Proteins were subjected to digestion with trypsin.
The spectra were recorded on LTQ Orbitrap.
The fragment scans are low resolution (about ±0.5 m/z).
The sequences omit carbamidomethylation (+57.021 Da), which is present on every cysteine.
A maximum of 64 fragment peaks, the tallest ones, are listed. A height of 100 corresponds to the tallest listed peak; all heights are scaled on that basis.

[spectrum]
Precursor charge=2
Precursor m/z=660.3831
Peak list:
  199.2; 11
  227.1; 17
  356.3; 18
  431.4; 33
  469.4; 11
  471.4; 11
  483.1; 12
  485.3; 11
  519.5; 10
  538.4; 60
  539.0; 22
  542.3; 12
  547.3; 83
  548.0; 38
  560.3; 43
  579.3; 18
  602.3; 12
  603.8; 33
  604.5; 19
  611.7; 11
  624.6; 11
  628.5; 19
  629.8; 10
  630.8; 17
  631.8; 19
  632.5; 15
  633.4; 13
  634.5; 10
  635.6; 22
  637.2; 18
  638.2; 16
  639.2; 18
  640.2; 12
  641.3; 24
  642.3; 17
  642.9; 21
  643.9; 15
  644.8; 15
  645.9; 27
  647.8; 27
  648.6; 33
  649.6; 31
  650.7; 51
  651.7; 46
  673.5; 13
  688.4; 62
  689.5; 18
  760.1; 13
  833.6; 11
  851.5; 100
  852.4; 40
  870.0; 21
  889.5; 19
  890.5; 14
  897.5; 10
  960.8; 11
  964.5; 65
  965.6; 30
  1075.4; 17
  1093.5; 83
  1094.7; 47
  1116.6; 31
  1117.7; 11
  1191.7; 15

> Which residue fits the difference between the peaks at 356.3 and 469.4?
A residue mass of 113.1, that of leucine or isoleucine (L/I), matches the observed gap of 113.1.

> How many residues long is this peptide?
12 residues in total.

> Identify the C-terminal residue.
That is lysine (K).

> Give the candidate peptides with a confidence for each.
LIELYKEAGVGK
Estimated probability: 0.99

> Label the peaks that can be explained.
431.4  y5
560.3  y6
688.4  y7
851.5  y8
964.5  y9
1093.5  y10
547.3  y10^2
603.8  y11^2
227.1  b2
356.3  b3
469.4  b4
889.5  b7
1116.6  b10
542.3  y6-H2O
199.2  a2
689.5  y7+i
852.4  y8+i
890.5  b7+i
965.6  y9+i
1094.7  y10+i
1117.7  b10+i

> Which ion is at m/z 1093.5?
The annotation at m/z 1093.5 is y10, which stands for the last 10 residues (ELYKEAGVGK), charge 1+.

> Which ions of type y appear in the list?
y5, y6, y7, y8, y9, y10 and y11.

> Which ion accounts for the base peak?
m/z 851.5 is y8: the last 8 residues (YKEAGVGK), charge 1+.